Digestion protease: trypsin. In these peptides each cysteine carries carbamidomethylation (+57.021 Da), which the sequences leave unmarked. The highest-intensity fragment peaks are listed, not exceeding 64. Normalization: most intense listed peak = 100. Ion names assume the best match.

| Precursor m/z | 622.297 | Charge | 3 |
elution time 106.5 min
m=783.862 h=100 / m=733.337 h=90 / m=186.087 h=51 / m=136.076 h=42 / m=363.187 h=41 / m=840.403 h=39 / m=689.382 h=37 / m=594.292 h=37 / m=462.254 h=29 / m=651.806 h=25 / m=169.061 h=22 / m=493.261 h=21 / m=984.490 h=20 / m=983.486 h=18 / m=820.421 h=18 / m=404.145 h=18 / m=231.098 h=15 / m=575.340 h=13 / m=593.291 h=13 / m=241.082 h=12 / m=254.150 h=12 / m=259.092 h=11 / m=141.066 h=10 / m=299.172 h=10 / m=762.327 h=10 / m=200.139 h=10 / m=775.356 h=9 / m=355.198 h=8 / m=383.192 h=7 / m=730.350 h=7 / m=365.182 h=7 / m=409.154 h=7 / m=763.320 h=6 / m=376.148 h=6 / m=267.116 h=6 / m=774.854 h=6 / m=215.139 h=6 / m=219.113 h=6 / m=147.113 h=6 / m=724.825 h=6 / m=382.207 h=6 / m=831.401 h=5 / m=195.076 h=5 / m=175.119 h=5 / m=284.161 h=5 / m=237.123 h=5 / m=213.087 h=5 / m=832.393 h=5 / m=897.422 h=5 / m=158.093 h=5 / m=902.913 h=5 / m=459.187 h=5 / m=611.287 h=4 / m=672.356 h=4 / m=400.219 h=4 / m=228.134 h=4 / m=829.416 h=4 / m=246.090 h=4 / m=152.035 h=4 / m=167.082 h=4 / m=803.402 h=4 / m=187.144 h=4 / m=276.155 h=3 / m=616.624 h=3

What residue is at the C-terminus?
Residue: arginine (R).

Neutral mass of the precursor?
(m/z − 1.00728) × 3 = 1863.869 Da.

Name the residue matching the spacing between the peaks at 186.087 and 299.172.
The observed gap, 113.085, agrees with the residue mass of leucine or isoleucine (L/I), 113.084.

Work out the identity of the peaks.
mz,ion
136.076,immonium Y
158.093,a2
169.061,b2-NH3
175.119,y1
186.087,b2
187.144,internal-LT-CO
200.139,internal-NL-CO
215.139,internal-LT
228.134,internal-NL
299.172,b3
382.207,b4-H2O
383.192,b4-NH3
400.219,b4
462.254,y4
493.261,y8++
593.291,y5
594.292,y10++
616.624,precursor-NH3+++
651.806,y11++
724.825,y12-NH3++
730.350,y6
733.337,y12++
774.854,y13-H2O++
775.356,y13-H2O++ 13C
783.862,y13++
829.416,y7
831.401,y14-H2O++
840.403,y14++
897.422,y15++

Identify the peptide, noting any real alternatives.
ANLTYDSDRVHMVMGR (0.99)
Likely co-fragmented peptide: EEYMNLVSEK [z=2] - y1 147.113, b2 259.092, y2 276.155, y3 363.187, y5 575.340, y6 689.382, y7 820.421, y8 983.486